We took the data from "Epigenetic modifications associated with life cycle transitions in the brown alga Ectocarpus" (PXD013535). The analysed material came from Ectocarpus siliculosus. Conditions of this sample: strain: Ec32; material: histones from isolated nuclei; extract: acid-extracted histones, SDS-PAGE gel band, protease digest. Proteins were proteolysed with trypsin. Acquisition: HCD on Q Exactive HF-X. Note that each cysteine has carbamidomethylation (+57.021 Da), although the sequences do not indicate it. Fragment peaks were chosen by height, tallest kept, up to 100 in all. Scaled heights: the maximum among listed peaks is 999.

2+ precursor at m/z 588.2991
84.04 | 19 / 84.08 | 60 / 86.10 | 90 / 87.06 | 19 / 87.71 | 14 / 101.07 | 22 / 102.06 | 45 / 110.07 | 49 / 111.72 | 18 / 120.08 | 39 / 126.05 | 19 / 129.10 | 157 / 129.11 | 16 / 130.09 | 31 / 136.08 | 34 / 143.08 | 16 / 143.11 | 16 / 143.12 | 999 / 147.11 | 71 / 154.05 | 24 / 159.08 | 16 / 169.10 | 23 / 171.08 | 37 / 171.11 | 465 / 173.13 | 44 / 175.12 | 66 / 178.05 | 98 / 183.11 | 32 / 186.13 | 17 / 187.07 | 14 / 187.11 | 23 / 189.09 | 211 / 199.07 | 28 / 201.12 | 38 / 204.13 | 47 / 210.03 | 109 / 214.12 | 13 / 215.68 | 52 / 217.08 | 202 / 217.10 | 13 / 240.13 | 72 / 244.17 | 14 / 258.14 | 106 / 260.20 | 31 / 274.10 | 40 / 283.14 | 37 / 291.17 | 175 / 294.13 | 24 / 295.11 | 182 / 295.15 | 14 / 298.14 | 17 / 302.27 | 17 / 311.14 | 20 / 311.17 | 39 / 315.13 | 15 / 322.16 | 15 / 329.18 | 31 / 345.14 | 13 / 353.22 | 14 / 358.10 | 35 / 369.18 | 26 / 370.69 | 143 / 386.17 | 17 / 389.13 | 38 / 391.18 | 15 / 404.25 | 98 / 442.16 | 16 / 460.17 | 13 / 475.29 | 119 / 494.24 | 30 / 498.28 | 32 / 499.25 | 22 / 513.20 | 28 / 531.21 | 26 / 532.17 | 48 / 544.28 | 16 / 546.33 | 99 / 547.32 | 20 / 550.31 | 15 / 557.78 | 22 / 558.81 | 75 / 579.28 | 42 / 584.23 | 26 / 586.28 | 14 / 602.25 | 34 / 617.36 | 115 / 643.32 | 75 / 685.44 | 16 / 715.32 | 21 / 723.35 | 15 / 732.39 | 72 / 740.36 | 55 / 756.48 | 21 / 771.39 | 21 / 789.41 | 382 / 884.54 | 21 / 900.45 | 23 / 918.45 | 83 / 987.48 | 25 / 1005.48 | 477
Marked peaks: 84.04 imm. E-H2O; 84.08 imm. K-NH3; 86.10 imm. L/I; 102.06 imm. E; 129.10 y1-H2O+; 130.09 y1-NH3+; 143.08 int. AA; 143.12 a2+; 147.11 y1+; 159.08 int. EG-CO; 171.11 b2+; 173.13 int. LS-CO; 183.11 int. LS-H2O; 186.13 y2-H2O+; 187.07 int. EG; 187.11 y2-NH3+; 189.09 int. SE-CO; 199.07 int. SE-H2O; 201.12 int. LS; 204.13 y2+; 214.12 int. AAA; 217.08 int. SE; 240.13 b3-H2O+; 258.14 b3+; 274.10 int. SEG; 291.17 y3+; 315.13 int. GDAA; 329.18 int. ALSG; 369.18 b4-H2O+; 389.13 int. SEGD; 404.25 y4+; 475.29 y5+; 494.24 y11-H2O++; 546.33 y6+; 617.36 y7+; 732.39 y8+; 771.39 y9-H2O+; 789.41 y9+; 918.45 y10+; 987.48 y11-H2O+; 1005.48 y11+
Likeliest peptide: AVSEGDAAALSGK
Confidence in the match: 99%
Runners-up: -
PTMs: none; Molecular formula: C48H82N14O20; Bonds covered: 11 of 12; From protein: EF-hand domain-containing protein (Esi_0012_0179, D8LDM0); Position in protein: 182-194; Neutral mass: 1174.584 Da; Residues whose order the peaks leave open: A1-V2